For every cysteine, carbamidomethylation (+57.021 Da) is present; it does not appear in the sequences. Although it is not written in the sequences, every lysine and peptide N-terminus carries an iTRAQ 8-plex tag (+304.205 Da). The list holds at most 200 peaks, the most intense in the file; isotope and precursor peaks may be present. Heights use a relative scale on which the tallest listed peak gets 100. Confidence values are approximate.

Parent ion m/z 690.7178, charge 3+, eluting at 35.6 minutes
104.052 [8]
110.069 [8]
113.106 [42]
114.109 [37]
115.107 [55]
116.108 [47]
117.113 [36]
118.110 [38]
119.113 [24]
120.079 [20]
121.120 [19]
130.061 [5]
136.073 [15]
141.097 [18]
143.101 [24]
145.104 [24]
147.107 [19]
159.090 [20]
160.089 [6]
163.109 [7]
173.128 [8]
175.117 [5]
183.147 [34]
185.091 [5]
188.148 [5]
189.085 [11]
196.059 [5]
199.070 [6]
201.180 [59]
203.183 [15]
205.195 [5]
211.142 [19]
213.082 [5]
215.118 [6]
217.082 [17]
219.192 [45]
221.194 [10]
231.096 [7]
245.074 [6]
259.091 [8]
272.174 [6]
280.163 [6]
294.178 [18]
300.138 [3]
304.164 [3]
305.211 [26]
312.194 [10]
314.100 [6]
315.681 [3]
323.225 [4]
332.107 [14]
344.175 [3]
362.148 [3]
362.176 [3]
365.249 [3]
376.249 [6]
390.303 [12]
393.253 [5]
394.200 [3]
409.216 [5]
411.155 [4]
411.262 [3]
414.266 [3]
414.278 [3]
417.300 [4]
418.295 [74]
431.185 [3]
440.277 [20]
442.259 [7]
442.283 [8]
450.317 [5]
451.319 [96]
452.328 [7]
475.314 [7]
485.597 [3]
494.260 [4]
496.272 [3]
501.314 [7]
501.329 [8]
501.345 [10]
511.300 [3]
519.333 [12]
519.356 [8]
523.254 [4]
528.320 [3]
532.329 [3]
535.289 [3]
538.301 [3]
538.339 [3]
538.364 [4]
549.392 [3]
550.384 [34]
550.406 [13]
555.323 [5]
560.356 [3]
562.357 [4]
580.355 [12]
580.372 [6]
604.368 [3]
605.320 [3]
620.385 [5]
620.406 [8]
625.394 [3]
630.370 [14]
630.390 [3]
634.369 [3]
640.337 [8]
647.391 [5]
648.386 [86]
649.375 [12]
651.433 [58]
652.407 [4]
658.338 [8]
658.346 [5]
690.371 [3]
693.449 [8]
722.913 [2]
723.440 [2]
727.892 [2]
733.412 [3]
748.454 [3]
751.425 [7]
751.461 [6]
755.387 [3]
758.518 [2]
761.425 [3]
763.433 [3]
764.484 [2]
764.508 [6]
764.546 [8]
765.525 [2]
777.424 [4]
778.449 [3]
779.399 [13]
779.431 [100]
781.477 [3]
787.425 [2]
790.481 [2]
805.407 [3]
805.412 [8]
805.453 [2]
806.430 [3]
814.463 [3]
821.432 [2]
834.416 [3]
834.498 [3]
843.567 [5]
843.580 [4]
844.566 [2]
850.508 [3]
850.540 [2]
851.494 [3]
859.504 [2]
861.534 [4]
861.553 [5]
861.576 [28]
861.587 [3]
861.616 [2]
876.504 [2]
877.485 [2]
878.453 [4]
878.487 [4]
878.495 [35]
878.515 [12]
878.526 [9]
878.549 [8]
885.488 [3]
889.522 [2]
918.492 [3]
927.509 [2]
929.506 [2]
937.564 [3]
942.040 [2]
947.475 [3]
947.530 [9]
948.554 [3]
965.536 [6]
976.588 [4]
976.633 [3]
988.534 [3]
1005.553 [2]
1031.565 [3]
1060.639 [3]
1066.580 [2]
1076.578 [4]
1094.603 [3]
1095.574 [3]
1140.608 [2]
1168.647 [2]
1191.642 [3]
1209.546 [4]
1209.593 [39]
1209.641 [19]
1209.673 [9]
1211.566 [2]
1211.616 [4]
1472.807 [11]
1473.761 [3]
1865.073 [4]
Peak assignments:
* 104.052 = Imm-M
* 113.106 = tag reporter
* 114.109 = tag reporter
* 115.107 = tag reporter
* 116.108 = tag reporter
* 117.113 = tag reporter
* 118.110 = tag reporter
* 119.113 = tag reporter
* 121.120 = tag reporter
* 183.147 = internal PL-CO
* 189.085 = internal SE-CO
* 199.070 = internal SE-H2O
* 211.142 = internal PL
* 217.082 = internal SE
* 231.096 = internal TE
* 245.074 = internal ED
* 294.178 = internal PLT-H2O
* 305.211 = intact tag
* 312.194 = internal PLT
* 314.100 = internal SED-H2O
* 332.107 = internal SED
* 390.303 = a1
* 411.262 = internal PLTV
* 418.295 = b1
* 451.319 = y1
* 501.329 = b2-H2O
* 550.384 = y2
* 620.385 = a3
* 630.370 = b3-H2O
* 648.386 = b3
* 651.433 = y3
* 761.425 = b4-H2O
* 764.508 = y4
* 779.431 = b4
* 843.567 = y5-H2O
* 844.566 = y5-H2O M+1
* 861.576 = y5
* 878.495 = b5
* 947.530 = b6-H2O
* 965.536 = b6
* 976.588 = y6
* 1076.578 = b7-H2O
* 1209.593 = b8
Rank 1: ITEMVSEDPLTVK
Estimated confidence: 99%
Runners-up: nothing close
PTMs: only the fixed ones
Molecular formula: C77[13C]14H156N20[15N]2O29S
Monoisotopic mass: 2069.1540 Da
Matched intensity: 54%
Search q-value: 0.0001
Neutral mass: 2069.132 Da
Stretches of unproven order: T2-E3

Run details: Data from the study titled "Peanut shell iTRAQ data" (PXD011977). Origin (species): Arachis hypogaea. The sample: run type: fraction series; material: shell; extract: high-pH reversed-phase peptide fraction; itraq channels: mixed treatment conditions. The enzyme used for digestion was trypsin. MS used: TripleTOF 5600.